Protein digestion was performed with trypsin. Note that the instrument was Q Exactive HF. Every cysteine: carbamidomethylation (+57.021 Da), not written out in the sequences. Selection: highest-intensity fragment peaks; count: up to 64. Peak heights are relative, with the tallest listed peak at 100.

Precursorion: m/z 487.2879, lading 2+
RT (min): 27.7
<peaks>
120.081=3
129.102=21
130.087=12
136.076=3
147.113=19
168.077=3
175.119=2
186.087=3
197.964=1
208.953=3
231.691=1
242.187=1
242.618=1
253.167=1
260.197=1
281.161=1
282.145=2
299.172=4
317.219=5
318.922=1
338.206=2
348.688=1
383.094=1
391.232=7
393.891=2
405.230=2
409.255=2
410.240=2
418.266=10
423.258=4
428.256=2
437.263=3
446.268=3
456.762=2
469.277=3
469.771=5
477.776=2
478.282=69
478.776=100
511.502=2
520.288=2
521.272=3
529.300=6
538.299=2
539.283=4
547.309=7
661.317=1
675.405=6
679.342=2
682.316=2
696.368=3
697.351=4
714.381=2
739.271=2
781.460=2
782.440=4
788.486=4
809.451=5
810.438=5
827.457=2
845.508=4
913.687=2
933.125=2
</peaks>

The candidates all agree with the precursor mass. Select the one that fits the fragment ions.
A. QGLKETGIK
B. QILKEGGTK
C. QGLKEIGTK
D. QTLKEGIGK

A, namely QGLKETGIK.

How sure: 0.99
Fragment annotation: 129.102: y1-H2O, 130.087: y1-NH3, 147.113: y1, 168.077: b2-H2O, 186.087: b2, 242.187: y2-H2O, 260.197: y2, 281.161: b3-H2O, 282.145: b3-NH3, 299.172: b3, 317.219: y3, 338.206: y6++, 348.688: b7-H2O++, 405.230: b8-H2O++, 409.255: b4-H2O, 410.240: b4-NH3, 418.266: y4, 423.258: y8++, 478.282: parent-H2O++, 478.776: parent-NH3++, 529.300: y5-H2O, 538.299: b5-H2O, 539.283: b5-NH3, 547.309: y5, 675.405: y6, 696.368: b7-H2O, 697.351: b7-NH3, 714.381: b7, 788.486: y7, 809.451: b8-H2O, 810.438: b8-NH3, 827.457: b8, 845.508: y8